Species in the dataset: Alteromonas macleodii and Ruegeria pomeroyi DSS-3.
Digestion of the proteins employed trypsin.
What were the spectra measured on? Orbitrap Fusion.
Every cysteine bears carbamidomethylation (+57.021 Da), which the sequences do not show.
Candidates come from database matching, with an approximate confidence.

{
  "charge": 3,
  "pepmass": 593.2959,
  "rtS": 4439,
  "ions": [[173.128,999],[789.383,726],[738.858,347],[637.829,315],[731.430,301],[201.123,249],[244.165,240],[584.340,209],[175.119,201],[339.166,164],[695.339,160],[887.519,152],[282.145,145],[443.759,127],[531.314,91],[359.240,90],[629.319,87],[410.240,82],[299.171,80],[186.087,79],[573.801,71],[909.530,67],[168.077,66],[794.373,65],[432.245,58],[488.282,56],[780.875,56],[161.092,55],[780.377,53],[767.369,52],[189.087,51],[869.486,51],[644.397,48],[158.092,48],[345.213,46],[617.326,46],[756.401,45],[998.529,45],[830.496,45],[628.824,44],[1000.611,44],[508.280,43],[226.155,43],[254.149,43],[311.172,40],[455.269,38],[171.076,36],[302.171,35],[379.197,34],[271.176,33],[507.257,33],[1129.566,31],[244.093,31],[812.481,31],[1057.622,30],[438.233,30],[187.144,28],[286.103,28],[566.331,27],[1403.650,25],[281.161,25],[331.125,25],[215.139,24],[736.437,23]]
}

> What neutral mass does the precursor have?
1776.866 Da [(m/z − 1.00728) × 3].

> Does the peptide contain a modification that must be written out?
None.

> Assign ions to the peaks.
175.119	y1 +R
359.240	y3 +AI
488.282	y4 +E
617.326	y5 +E
443.759	y7++ +LR
508.280	y8++ +E
573.801	y9++ +M
637.829	y10++ +Q
695.339	y11++ +D
738.858	y12++ +S
789.383	y13++ +T
201.123	b2 +SL
302.171	b3 +T
158.092	y1-NH3
271.176	y2-NH3
756.401	y6-NH3
869.486	y7-NH3
998.529	y8-NH3
1129.566	y9-NH3
628.824	y10-H2O++
629.319	y10-NH3++
780.377	y13-H2O++
780.875	y13-NH3++
173.128	a2
161.092	internal-TS-CO
171.076	internal-TS-H2O
187.144	internal-LT-CO
189.087	internal-TS
215.139	internal-LT
244.093	internal-DQ
331.125	internal-SDQ

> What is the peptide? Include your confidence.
{"SLTSDQMELREEAIR": "99%"}
Probably mixed in: QGLGVSIVSTPK, 2+, precursor 593.34. Ions: b2 186.087, y2 244.165, b3 299.171, y3 345.213, y4 432.245, y5 531.314, y6 644.397, y7 731.430, y8 830.496, y9 887.519, y11 1057.622